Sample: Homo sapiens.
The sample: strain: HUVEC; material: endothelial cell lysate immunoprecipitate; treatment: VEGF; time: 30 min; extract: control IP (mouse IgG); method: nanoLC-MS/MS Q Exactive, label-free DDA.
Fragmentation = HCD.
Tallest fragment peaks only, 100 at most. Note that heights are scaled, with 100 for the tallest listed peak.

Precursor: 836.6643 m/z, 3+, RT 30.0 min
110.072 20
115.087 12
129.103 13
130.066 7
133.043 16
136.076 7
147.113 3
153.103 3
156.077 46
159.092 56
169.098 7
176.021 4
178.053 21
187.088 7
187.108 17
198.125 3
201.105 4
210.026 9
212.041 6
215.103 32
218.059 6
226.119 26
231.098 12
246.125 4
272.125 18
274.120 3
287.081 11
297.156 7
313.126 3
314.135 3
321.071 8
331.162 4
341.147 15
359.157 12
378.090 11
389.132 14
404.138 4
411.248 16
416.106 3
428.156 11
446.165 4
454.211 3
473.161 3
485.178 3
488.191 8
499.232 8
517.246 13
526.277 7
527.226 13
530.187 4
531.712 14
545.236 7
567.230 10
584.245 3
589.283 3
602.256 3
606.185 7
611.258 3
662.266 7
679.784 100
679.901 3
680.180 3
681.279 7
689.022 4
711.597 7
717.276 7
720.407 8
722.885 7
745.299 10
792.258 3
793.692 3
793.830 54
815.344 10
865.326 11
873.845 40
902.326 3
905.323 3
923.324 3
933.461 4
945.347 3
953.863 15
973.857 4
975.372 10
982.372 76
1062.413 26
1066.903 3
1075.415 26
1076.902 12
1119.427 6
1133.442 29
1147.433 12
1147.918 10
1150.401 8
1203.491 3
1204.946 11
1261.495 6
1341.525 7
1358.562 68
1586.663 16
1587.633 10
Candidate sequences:
1) VDGSWGC(+57.02)C(+57.02)PMPQASC(+57.02)C(+57.02)EDRVH	very high, 99%
Modifications: carbamidomethylation on C7, carbamidomethylation on C8, carbamidomethylation on C15 and carbamidomethylation on C16 | Monoisotopic mass: 2506.9545 Da | Bond coverage: 18 of 20 | From protein: Progranulin (GRN, P28799) | Organism: Homo sapiens | Precursor neutral mass: 2506.971 Da | Residues whose order the peaks leave open: C16-E17, R19-V20
Assignments:
- y1, 156.077
- y3, 411.248
- y4, 526.277
- y6, 815.344
- y7, 975.372
- y7++, 488.191
- y8, 1062.413
- y8++, 531.712
- y9, 1133.442
- y9++, 567.230
- y10, 1261.495
- y11, 1358.562
- y11++, 679.784
- y12++, 745.299
- y13, 1586.663
- y13++, 793.830
- y14++, 873.845
- y15++, 953.863
- y16++, 982.372
- y17++, 1075.415
- y19++, 1147.433
- y20++, 1204.946
- b2, 215.103
- b3, 272.125
- b4, 359.157
- b5, 545.236
- b6, 602.256
- b10, 1150.401
- y11-NH3, 1341.525
- y14-NH3++, 865.326
- y15-NH3++, 945.347
- y16-NH3++, 973.857
- y17-NH3++, 1066.903
- b4-H2O, 341.147
- b5-H2O, 527.226
- b6-H2O, 584.245
- a2, 187.108
- a4, 331.162
- internal PQ-CO, 198.125
- internal GC(+57.02), 218.059
- internal PQ, 226.119
- internal SW-CO, 246.125
- internal SW, 274.120
- internal PQA, 297.156
- internal C(+57.02)C(+57.02), 321.071
- internal GC(+57.02)C(+57.02), 378.090
- internal C(+57.02)PM, 389.132
- internal WGC(+57.02), 404.138
- internal DGSW, 446.165
- internal PMPQ, 454.211
- immonium H, 110.072
- immonium C(cam), 133.043
- immonium W, 159.092